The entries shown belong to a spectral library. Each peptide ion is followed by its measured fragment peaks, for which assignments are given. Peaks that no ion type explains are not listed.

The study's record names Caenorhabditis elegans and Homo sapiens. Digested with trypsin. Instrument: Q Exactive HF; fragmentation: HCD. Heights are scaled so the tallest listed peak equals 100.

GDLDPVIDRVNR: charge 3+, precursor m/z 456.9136
112.0874 = 4 imm(R-NH3);
145.0612 = 7 a2;
173.0559 = 8 b2;
175.1191 = 20 y1;
258.1459 = 3 a3;
272.6694 = 11 y4^2;
286.1407 = 3 b3;
344.1464 = 3 internal-DLD;
386.7249 = 6 y6^2;
436.2617 = 7 y7^2;
476.2750 = 10 y8-NH3^2;
484.7856 = 100 y8^2;
542.3016 = 9 y9^2;
642.3362 = 3 y5-NH3;
755.4150 = 7 y6-NH3;
854.4811 = 3 y7-NH3
Conf.: 99%

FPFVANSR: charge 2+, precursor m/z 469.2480
70.0658 = 68 imm(P);
72.0815 = 32 imm(V);
112.0875 = 6 imm(R-NH3);
120.0811 = 100 imm(F);
158.0925 = 6 y1-NH3;
175.1191 = 23 y1;
217.1339 = 43 a2;
245.1280 = 27 b2;
376.1908 = 5 y3;
395.7146 = 19 y7^2;
447.2312 = 26 y4;
546.2993 = 48 y5;
562.2964 = 6 b5;
693.3698 = 44 y6;
790.4256 = 9 y7
Conf.: 99%